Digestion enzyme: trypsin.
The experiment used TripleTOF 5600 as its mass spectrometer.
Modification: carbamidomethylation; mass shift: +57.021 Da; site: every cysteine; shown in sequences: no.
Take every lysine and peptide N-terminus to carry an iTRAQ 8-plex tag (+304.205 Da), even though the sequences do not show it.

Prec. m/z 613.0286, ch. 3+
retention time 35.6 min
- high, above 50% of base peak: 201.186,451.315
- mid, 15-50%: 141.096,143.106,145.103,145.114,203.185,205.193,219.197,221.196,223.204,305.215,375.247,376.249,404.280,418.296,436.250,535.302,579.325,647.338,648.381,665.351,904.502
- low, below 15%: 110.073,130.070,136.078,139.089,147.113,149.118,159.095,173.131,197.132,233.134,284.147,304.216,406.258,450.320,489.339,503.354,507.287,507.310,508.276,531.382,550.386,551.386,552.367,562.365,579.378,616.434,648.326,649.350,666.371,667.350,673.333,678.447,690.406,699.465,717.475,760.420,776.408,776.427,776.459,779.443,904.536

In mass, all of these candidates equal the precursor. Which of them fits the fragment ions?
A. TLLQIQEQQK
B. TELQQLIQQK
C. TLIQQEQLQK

The answer is B, TELQQLIQQK. Looking at matched b and y ions, we get 3 for A, 7 for B and 3 for C.

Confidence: fairly high
Peaks accounted for:
b1: 406.258
y1: 451.315
a2: 507.310
b2: 535.302
y2: 579.378
b3: 648.381
y3-NH3: 690.406
b4: 776.459
b5: 904.502